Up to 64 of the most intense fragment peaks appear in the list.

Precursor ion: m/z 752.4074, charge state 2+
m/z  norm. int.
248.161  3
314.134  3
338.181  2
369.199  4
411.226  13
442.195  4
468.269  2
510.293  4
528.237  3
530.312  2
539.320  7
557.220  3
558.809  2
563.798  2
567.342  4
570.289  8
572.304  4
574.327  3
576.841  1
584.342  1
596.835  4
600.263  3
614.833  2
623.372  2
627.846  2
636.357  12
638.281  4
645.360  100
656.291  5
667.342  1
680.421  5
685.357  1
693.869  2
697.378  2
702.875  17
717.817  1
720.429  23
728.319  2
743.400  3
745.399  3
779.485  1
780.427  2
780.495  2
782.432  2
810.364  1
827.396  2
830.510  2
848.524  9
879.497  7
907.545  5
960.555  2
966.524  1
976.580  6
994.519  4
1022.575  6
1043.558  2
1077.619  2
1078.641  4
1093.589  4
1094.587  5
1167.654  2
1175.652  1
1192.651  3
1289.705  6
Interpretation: VDPDTQKPLVYTK (99%)
Molecular formula: C68H110N16O22
Calculated mass: 1502.7981 Da
Backbone bonds with an ion: 11 of 12
Precursor neutral mass: 1502.800 Da
Fragment assignments:
ion	m/z
y2+	248.161
y3+	411.226
y4+	510.293
y5+	623.372
y6+	720.429
y7+	848.524
y8+	976.580
y9+	1077.619
y9++	539.320
y10+	1192.651
y10++	596.835
y11+	1289.705
y11++	645.360
y12++	702.875
b5+	528.237
b6+	656.291
b9+	994.519
b10+	1093.589
y7-H2O+	830.510
y9-H2O++	530.312
y10-NH3+	1175.652
y11-H2O++	636.357
y12-H2O++	693.869
b6-H2O+	638.281
a9+	966.524
precursor-H2O++	743.400
PDT internal	314.134
PDTQ internal	442.195
PDTQK internal	570.289
PLVYT internal	574.327
PDTQKP internal	667.342
b10+ iso1	1094.587

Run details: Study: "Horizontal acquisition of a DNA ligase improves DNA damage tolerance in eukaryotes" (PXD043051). Organism of origin: Adineta vaga. Sample conditions: material: whole animal soluble protein extract. Cleaved with trypsin. Note that the instrument was timsTOF Pro.